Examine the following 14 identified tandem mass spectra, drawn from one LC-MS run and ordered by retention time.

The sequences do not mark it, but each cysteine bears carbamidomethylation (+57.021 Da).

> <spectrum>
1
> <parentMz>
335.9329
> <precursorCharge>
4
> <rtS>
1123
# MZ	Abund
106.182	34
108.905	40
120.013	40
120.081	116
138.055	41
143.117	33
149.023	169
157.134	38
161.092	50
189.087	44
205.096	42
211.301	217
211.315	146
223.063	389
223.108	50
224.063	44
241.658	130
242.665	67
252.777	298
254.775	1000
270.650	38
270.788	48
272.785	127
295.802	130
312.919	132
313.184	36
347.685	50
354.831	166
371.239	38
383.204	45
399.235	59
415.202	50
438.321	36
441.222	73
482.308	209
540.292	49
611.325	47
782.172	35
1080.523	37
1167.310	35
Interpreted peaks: y3 (441.222), y4 (540.292), y4++ (270.650), y5 (611.325), y7++ (415.202), b3 (399.235), y7-CH4SO++ (383.204), a3 (371.239)
Match: LREIAM[Oxidation]AVHER
Estimated confidence: high
Mods: oxidation on M6; Error: -0.4 ppm; Protein's organism: Cupriavidus necator

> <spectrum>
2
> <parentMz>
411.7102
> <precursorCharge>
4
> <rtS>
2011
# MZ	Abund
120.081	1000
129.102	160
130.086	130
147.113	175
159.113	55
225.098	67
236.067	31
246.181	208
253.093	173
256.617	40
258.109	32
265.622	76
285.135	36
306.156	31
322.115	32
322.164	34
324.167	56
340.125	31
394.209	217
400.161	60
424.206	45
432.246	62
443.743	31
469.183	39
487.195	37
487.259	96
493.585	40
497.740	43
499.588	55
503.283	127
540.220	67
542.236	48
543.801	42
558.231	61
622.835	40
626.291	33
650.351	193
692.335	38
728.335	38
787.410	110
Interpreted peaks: y1 (147.113), y2 (246.181), y4 (432.246), y5 (503.283), y6 (650.351), y7 (787.410), y7++ (394.209), y8++ (443.743), y9++ (487.259), y10++ (543.801), y12++ (622.835), y14+++ (499.588), b3 (400.161), b4 (487.195), b5 (558.231), b9++ (497.740), y1-H2O (129.102), y1-NH3 (130.086), b4-H2O (469.183), b5-H2O (540.220), int(HS) (225.098), int(DH) (253.093), int(AGE) (258.109), int(HF) (285.135), int(SVH-H2O) (306.156), int(DHS-H2O) (322.115), int(SVH) (324.167), int(DHS) (340.125), imm(F) (120.081)
Match: FDHSALSVHFAGEVK
Estimated confidence: very high
Mods: none; Error: +0.8 ppm; Protein's organism: Cupriavidus necator

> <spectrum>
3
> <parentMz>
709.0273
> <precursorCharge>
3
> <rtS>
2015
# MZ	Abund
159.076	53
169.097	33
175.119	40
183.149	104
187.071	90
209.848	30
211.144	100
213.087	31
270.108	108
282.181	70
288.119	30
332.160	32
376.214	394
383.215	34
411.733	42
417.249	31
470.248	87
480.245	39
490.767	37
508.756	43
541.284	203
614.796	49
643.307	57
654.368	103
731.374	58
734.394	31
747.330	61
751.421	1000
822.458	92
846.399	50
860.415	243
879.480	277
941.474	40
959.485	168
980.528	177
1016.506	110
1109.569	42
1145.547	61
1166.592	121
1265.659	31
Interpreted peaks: y1 (175.119), y3 (383.215), y4 (470.248), y5 (541.284), y6 (654.368), y7 (751.421), y7++ (376.214), y8 (822.458), y8++ (411.733), y9 (879.480), y10 (980.528), y10++ (490.767), y11 (1109.569), y12 (1166.592), y13 (1265.659), b2 (211.144), b3 (282.181), b8 (731.374), b9 (860.415), b10 (959.485), b11 (1016.506), b12 (1145.547), y7-NH3 (734.394), b10-H2O (941.474), a2 (183.149), int(GT) (159.076), int(PA) (169.097), int(GE) (187.071), int(GET-H2O) (270.108), int(GET) (288.119), int(PAY) (332.160)
Match: LPAYGGTAEVGETGAPLASHAR
Estimated confidence: very high
Mods: none; Error: +0.0 ppm; Protein's organism: Cupriavidus necator

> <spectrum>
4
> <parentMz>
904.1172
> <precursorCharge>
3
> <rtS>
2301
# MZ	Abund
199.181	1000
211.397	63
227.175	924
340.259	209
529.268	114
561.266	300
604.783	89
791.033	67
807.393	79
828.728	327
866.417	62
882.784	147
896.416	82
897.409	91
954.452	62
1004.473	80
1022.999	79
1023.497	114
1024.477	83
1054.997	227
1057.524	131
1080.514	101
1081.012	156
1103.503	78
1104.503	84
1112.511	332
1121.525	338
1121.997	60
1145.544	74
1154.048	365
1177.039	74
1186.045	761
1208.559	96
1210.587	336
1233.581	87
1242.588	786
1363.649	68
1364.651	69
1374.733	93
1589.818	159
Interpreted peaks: y7 (896.416), y9 (1024.477), y10 (1121.525), y10++ (561.266), y11 (1208.559), y11++ (604.783), y16++ (897.409), y18++ (1004.473), y19++ (1054.997), y20++ (1112.511), y21++ (1186.045), y21+++ (791.033), y22++ (1242.588), y22+++ (828.728), y23+++ (866.417), b2 (227.175), b3 (340.259), b12 (1374.733), b14 (1589.818), y10-CH4SO (1057.524), y10-NH3 (1104.503), y10-CH4SO++ (529.268), y19-CH4SO++ (1022.999), y20-CH4SO++ (1080.514), y21-CH4SO++ (1154.048), y21-H2O++ (1177.039), y22-CH4SO++ (1210.587), y22-H2O++ (1233.581), a2 (199.181), precursor-CH4SO+++ (882.784), y19-CH4SO++ 13C (1023.497), y20-CH4SO++ 13C (1081.012)
Match: LIIFDTTLRDGEQSPGASM[Oxidation]TREEK
Estimated confidence: high
Mods: oxidation on M19; Error: +0.7 ppm; Protein's organism: Cupriavidus necator

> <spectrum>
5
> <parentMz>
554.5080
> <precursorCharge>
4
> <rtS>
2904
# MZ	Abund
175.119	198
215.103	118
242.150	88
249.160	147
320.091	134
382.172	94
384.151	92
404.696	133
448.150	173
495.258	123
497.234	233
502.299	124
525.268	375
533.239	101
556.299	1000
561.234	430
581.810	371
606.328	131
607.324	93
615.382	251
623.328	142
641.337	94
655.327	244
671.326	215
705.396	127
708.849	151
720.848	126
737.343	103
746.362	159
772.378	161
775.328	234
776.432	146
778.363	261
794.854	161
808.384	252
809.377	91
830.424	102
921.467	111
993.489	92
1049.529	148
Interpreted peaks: y1 (175.119), y4 (556.299), y5 (671.326), y6 (808.384), y6++ (404.696), y7 (921.467), y9 (1049.529), y9++ (525.268), y10++ (581.810), y11++ (655.327), y12++ (720.848), y13++ (778.363), b3 (320.091), b5 (448.150), b6 (561.234), b8 (775.328), y11-CH4SO++ (623.328), y13-CH4SO++ (746.362), b5-CH4SO (384.151), b6-CH4SO (497.234), a6 (533.239), int(VD) (215.103), int(AGL) (242.150)
Match: M[Oxidation]GDAGLVDMM[Oxidation]LGALHDPFHR
Estimated confidence: high
Mods: oxidation on M1 and oxidation on M10; Error: +0.4 ppm; Protein's organism: Cupriavidus necator

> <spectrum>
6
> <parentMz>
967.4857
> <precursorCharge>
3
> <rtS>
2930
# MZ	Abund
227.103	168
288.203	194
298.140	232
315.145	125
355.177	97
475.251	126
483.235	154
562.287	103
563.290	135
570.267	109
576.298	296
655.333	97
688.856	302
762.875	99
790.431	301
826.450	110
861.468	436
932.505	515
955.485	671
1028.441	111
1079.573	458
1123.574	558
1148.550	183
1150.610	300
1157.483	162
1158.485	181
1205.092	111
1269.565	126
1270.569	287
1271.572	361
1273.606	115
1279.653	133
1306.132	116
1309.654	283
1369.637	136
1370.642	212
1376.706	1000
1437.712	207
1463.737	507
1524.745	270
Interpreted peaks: y4 (475.251), y5 (576.298), y7 (790.431), y8 (861.468), y9 (932.505), y10 (1079.573), y11 (1150.610), y12 (1279.653), y13 (1376.706), y13++ (688.856), y14 (1463.737), b8 (826.450), b9 (955.485), b11 (1123.574), b11++ (562.287), b12 (1309.654), b12++ (655.333), b13 (1437.712), b14 (1524.745), b14++ (762.875), b23-NH3++ (1205.092), int(EP) (227.103), int(AEP) (298.140), int(WQ) (315.145), int(PAW) (355.177), int(PAWQ) (483.235), int(PAWQS) (570.267)
Match: AKLEQQGAEPAWQSPEAFAATITAEQK
Estimated confidence: very high
Mods: none; Error: +0.0 ppm; Protein's organism: Cupriavidus necator

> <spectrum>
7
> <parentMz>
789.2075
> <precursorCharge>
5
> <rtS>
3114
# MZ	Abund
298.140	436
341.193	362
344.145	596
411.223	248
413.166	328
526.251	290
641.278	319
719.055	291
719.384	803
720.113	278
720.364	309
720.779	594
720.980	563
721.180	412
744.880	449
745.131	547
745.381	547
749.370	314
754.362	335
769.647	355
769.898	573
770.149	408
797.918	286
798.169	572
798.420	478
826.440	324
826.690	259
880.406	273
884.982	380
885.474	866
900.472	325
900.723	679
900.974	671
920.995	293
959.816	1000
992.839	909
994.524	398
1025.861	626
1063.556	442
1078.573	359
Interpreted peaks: y3 (341.193), y7 (749.370), y8 (880.406), y27+++ (959.816), y28+++ (992.839), y29+++ (1025.861), y30+++ (1063.556), b3 (344.145), b6 (641.278), b7 (754.362), int(PEA) (298.140), int(PEAL) (411.223), int(DPEA) (413.166)
Match: LDDPEALLVVGGEEHTDAELLPRPPVVTVMGHVDHGK
Estimated confidence: high
Mods: none; Error: +0.5 ppm; Protein's organism: Cupriavidus necator

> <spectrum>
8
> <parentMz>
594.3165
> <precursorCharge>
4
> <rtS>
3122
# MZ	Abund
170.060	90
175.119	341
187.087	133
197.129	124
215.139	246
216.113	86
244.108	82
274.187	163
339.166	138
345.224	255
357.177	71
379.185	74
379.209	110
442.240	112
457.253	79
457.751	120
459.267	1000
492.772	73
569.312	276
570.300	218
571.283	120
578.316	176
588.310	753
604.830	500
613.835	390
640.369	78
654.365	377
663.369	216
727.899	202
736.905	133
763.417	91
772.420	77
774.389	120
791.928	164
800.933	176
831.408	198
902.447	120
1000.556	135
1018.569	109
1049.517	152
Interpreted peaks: y1 (175.119), y2 (274.187), y3 (345.224), y4 (459.267), y5 (588.310), y6 (774.389), y7 (831.408), y8 (902.447), y9 (1049.517), b3 (357.177), b10 (1018.569), b11++ (578.316), b12++ (613.835), b13++ (663.369), b14++ (736.905), b15++ (772.420), b16++ (800.933), y4-NH3 (442.240), y5-H2O (570.300), y5-NH3 (571.283), y6-NH3++ (379.185), b3-H2O (339.166), b10-H2O (1000.556), b11-H2O++ (569.312), b12-H2O++ (604.830), b13-H2O++ (654.365), b14-H2O++ (727.899), b15-H2O++ (763.417), b16-H2O++ (791.928), a2 (215.139), int(GW-CO) (216.113), int(GW) (244.108), int(IGHA) (379.209)
Match: ELNIGHAIVAHAVFAGWENAVR
Estimated confidence: very high
Mods: none; Error: +1.1 ppm; Protein's organism: Cupriavidus necator

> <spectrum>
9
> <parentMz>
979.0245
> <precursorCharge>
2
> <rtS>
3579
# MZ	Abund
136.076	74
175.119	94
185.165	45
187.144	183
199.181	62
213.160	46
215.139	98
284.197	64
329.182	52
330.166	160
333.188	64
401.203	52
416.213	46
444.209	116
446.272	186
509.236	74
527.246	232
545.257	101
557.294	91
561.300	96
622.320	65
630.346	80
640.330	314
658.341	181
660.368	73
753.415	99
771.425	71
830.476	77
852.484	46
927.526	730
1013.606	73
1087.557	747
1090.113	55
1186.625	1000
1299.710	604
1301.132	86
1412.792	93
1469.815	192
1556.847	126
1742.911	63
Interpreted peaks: y1 (175.119), y3 (333.188), y4 (446.272), y5 (561.300), y6 (660.368), y8 (830.476), y9 (927.526), y10 (1087.557), y11 (1186.625), y12 (1299.710), y13 (1412.792), y14 (1469.815), y15 (1556.847), y17 (1742.911), b2 (215.139), b3 (330.166), b4 (401.203), b6 (545.257), b7 (658.341), b8 (771.425), b6-H2O (527.246), b7-H2O (640.330), b8-H2O (753.415), b9-H2O (852.484), a2 (187.144), a7 (630.346), int(IV-CO) (185.165), int(IV) (213.160), int(GLI) (284.197), int(ASGL) (329.182)
Match: TIDASGLIVCPGLVDLSAR
Estimated confidence: very high
Mods: only the fixed ones; Error: -0.3 ppm

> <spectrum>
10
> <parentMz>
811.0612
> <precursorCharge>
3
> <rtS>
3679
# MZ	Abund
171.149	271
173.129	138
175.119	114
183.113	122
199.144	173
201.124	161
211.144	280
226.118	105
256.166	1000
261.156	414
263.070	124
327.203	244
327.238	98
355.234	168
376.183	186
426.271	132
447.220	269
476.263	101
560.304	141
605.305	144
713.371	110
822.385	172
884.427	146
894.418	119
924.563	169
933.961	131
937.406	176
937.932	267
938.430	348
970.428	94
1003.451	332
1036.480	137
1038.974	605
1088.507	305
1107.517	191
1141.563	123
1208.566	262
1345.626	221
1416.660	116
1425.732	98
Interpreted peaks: y2 (261.156), y3 (376.183), y4 (447.220), y5 (560.304), y7 (822.385), y8 (937.406), y9 (1036.480), y10 (1107.517), y11 (1208.566), y12 (1345.626), y13 (1416.660), y16++ (894.418), y17++ (937.932), y18++ (1003.451), y19++ (1038.974), y20++ (1088.507), b3 (256.166), b4 (355.234), b5 (426.271), a4 (327.238), int(VV-CO) (171.149), int(SL-CO) (173.129), int(SL-H2O) (183.113), int(VV) (199.144), int(SL) (201.124), y17++ 13C (938.430)
Match: GVVVAMSLEEAHTAVDMMLADNK
Estimated confidence: very high
Mods: none; Error: +1.0 ppm; Protein's organism: Cupriavidus necator

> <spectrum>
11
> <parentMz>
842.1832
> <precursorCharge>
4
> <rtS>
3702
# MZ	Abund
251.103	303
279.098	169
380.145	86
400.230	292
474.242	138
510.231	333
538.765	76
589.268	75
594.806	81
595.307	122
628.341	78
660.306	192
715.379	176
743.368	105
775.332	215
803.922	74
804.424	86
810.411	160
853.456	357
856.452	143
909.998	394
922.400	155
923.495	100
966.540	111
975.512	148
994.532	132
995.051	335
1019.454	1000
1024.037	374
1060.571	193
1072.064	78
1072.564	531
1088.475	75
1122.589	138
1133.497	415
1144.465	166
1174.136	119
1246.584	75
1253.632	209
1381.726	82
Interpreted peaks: y4 (474.242), y5 (589.268), y6 (660.306), y7 (775.332), y8 (922.400), y9 (1019.454), y9++ (510.231), y10 (1133.497), y11 (1246.584), b8 (810.411), b9 (923.495), b10 (994.532), b11 (1122.589), b12 (1253.632), b13 (1381.726), b16++ (803.922), b17++ (853.456), b18++ (909.998), b19++ (966.540), b20++ (995.051), b21++ (1060.571), b23++ (1174.136), b16++ 13C (804.424)
Match: VRAPDAAELAQMKPGAVLIGMLNPFDADNNAR
Estimated confidence: very high
Mods: none; Error: +0.5 ppm; Protein's organism: Cupriavidus necator
Apparently also in the isolation window: DYTPPPFAIDHAELVLDLDPQR, 3+, precursor 841.42. Ions: b2 (279.098), b3 (380.145), y3 (400.230), y5 (628.341), y6 (743.368), y7 (856.452)

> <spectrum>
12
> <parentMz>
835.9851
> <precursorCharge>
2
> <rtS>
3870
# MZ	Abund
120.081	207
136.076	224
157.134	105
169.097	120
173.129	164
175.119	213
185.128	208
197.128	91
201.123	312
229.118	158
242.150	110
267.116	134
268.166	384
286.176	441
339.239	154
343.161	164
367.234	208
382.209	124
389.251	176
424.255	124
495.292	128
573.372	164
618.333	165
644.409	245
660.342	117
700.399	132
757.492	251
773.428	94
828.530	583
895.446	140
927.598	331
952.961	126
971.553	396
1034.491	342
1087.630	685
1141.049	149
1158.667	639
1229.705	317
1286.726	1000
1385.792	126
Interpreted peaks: y1 (175.119), y3 (389.251), y5 (573.372), y6 (644.409), y7 (757.492), y8 (828.530), y9 (927.598), y10 (1087.630), y11 (1158.667), y12 (1229.705), y13 (1286.726), y14 (1385.792), b2 (185.128), b3 (286.176), b3-H2O (268.166), b4-H2O (367.234), b5-H2O (424.255), b6-H2O (495.292), a2 (157.134), int(TV-CO) (173.129), int(TV) (201.123)
Match: LATVGAACVALAAILTR
Estimated confidence: very high
Mods: only the fixed ones; Error: +0.4 ppm

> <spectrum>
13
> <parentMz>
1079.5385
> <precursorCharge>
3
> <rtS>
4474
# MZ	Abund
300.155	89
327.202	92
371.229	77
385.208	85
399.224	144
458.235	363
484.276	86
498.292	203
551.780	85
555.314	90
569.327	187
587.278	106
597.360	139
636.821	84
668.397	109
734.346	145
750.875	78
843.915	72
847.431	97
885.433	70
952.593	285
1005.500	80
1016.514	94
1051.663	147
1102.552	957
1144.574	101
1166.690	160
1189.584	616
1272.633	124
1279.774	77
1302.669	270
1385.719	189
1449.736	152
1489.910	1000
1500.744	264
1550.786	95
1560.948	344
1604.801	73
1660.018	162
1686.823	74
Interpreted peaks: y4 (458.235), y5 (587.278), y6 (734.346), y7 (847.431), y9 (1005.500), y10 (1102.552), y10++ (551.780), y11 (1189.584), y12 (1302.669), y13 (1449.736), y14 (1550.786), b9 (1016.514), b10 (1144.574), b11 (1272.633), b11++ (636.821), b12 (1385.719), b13 (1500.744), b13++ (750.875), b14 (1686.823), b14++ (843.915), b15-H2O++ (885.433), int(LSPS) (385.208)
Match: DFLNALRGEQQIDWTFLSPSALFEPGER
Estimated confidence: very high
Mods: none; Error: -0.0 ppm; Protein's organism: Cupriavidus necator

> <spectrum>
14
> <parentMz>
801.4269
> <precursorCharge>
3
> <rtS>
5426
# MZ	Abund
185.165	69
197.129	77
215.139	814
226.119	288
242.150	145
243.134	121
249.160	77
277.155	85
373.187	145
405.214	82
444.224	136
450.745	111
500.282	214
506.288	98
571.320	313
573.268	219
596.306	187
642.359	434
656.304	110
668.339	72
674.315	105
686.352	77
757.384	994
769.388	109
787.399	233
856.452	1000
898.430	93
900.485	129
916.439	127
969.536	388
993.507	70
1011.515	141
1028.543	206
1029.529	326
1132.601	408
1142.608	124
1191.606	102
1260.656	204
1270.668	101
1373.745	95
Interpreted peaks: y2 (215.139), y4 (500.282), y5 (571.320), y6 (642.359), y7 (757.384), y8 (856.452), y9 (969.536), y10 (1132.601), y11 (1260.656), y12 (1373.745), b2 (243.134), b6 (686.352), b8 (916.439), b9 (1029.529), b10 (1142.608), b11 (1270.668), y2-H2O (197.129), y5-H2O++ (277.155), b6-H2O (668.339), b8-H2O (898.430), b9-H2O (1011.515), int(PQ) (226.119), int(IQ) (242.150), int(PQF) (373.187), int(IQY) (405.214), int(PQFA) (444.224), int(PQFAE) (573.268), int(PQFAET) (674.315)
Match: ELPQFAETLIQYLVDAAREPV
Estimated confidence: very high
Mods: none; Error: +2.5 ppm; Protein's organism: Cupriavidus necator

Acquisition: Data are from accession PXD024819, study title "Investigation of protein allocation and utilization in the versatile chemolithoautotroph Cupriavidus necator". The specimen is from Cupriavidus necator H16. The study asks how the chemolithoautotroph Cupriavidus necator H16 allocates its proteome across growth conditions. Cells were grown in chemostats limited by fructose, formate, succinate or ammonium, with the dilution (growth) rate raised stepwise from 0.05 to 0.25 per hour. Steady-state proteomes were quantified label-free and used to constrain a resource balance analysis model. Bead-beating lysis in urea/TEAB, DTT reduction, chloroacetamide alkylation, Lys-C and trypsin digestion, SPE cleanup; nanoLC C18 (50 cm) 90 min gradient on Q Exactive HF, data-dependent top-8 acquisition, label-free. Cleavage enzyme: trypsin. Fragmentation by HCD; spectra measured on Q Exactive HF.